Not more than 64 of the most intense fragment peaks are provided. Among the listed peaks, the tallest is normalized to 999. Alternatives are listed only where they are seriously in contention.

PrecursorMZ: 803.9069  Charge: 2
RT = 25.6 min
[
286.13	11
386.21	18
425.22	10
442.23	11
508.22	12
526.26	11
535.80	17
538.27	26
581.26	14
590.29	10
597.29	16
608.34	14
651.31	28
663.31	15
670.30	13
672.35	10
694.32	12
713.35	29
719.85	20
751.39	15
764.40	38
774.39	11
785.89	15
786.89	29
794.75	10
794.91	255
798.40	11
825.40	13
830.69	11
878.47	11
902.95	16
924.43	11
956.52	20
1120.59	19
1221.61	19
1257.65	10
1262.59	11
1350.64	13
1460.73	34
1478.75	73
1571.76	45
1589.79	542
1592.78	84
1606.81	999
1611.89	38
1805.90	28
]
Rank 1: QKETQDLLNSCTVK
P(correct): 85%
Modifications: none; Explained intensity: 58%; Backbone bonds with an ion: 7 of 13; Residues the ladder does not order: Q5-L7, N9-V13
Labelled peaks:
  1606.81 precursor
  794.91 precursor-H2O 2+
  1478.75 y(13)
  764.40 y(7)
  1460.73 b(13)
  651.31 y(6)
  956.52 b(8)
  1120.59 y(10)
  1221.61 y(11)
  386.21 b(3)
  597.29 b(5)-H2O
  1350.64 y(12)
  825.40 b(7)-H2O

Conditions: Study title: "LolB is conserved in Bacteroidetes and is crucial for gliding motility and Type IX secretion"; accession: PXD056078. The analysed material came from Flavobacterium johnsoniae. Digestion protease: trypsin. Measured on timsTOF Pro.